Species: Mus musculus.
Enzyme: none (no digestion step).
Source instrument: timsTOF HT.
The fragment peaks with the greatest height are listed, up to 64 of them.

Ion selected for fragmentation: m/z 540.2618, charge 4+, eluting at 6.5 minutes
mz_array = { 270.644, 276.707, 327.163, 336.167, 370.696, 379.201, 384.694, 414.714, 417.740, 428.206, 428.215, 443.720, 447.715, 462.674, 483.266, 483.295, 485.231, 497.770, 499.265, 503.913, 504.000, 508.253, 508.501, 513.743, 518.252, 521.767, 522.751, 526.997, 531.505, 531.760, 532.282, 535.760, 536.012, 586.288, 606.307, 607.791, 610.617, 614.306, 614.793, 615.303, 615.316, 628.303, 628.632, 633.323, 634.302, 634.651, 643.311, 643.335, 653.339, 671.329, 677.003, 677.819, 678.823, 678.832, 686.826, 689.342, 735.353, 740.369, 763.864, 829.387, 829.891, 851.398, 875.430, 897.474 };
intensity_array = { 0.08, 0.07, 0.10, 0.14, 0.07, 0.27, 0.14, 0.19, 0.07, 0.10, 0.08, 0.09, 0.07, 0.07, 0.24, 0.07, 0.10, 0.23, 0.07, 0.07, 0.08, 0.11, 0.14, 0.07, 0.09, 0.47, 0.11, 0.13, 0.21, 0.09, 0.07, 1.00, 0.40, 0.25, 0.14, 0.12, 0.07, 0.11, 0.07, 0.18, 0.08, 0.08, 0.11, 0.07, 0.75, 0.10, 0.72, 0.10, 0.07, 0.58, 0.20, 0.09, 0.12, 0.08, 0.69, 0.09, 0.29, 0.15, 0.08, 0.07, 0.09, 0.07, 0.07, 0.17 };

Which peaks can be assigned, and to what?
y6^2 at 379.201 | y7^2 at 443.720 | y9^2 at 521.767 | y10^2 at 586.288 | y11^2 at 614.793 | y12^2 at 643.311 | y13^2 at 686.826 | y14^2 at 735.353 | y15^2 at 763.864 | y16^2 at 829.387 | y18^3 at 634.302 | y19^3 at 677.003 | b6 at 689.342 | y6-NH3 at 740.369 | y13-H2O^2 at 677.819 | b3-H2O at 327.163 | b4-H2O at 483.266 | b5-H2O at 614.306 | b6-H2O at 671.329 | b6-H2O^2 at 336.167 | b7-H2O^2 at 384.694 | b8-H2O^2 at 428.206 | b10-H2O^2 at 485.231 | prec-H2O^4 at 535.760 | prec-NH3^4 at 536.012 | y16^2 M+1 at 829.891

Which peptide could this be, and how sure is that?
EKSRMGPSGGEGVEPERREA
Chance of being right: 99%
Not ruled out: none in contention

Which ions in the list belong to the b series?
b6.

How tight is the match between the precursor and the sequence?
The mass error is -2.4 ppm, as the calculated m/z is 540.2631.

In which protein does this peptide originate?
LIM and SH3 domain protein 1 (Lasp1, Q61792), residues 127 to 146.